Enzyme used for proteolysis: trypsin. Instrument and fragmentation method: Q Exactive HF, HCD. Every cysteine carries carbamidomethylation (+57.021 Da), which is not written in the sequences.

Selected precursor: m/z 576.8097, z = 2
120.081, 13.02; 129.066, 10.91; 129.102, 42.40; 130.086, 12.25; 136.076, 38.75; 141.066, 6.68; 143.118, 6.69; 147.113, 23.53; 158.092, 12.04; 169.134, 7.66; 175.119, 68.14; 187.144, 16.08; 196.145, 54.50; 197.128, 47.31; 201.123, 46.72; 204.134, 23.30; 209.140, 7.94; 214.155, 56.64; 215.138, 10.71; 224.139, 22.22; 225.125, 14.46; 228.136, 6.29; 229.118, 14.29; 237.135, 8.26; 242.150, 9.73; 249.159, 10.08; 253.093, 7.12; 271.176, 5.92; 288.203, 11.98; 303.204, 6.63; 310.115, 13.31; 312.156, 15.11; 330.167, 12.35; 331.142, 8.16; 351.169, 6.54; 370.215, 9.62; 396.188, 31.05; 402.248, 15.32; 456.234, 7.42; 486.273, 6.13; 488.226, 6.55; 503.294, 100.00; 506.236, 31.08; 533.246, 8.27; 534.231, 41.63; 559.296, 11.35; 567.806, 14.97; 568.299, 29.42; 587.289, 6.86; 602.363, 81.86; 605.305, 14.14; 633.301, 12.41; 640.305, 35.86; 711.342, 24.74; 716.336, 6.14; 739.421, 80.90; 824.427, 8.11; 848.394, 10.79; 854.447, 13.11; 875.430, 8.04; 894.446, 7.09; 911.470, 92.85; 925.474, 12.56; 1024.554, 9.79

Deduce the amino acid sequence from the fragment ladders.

The precursor ion (m/z 576.8097, charge 2+) has a neutral mass of 1151.605 Da.

The y-ion series, read from the C-terminus, with a start of 19.018 (water plus a proton):
y1 175.119: +156.101 = R
y2 288.203: +113.084 = L/I
y3 402.248: +114.045 = N
y4 503.294: +101.046 = T
y5 602.363: +99.069 = V
y6 739.421: +137.058 = H
y7 854.447: +115.026 = D
y8 911.470: +57.023 = G
y9 1024.554: +113.084 = L/I
Difference between MH+ and the last y ion: 128.06 = Q

QLGDHVTNLR is the matched peptide, and its calculated mass is 1151.605 Da. The ladders do not distinguish L from I.

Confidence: confident, 99%
Annotated peaks: 503.294 is y4; 911.470 is y8; 602.363 is y5; 739.421 is y6; 175.119 is y1; 214.155 is a2; 201.123 is internal VT; 534.231 is b5-NH3; 396.188 is b4-H2O; 568.299 is precursor-NH3 2+; 224.139 is b2-H2O; 402.248 is y3; 567.806 is precursor-H2O 2+; 225.125 is b2-NH3; 310.115 is internal GDH; 854.447 is y7; 633.301 is b6-NH3; 158.092 is y1-NH3; 288.203 is y2; 848.394 is b8-NH3; 1024.554 is y9; 242.150 is b2; 370.215 is y6 2+; 533.246 is b5-H2O; 237.135 is internal HV; 209.140 is internal HV-CO; 456.234 is y8 2+; 253.093 is internal DH; 894.446 is y8-NH3; 228.136 is internal NL; 271.176 is a3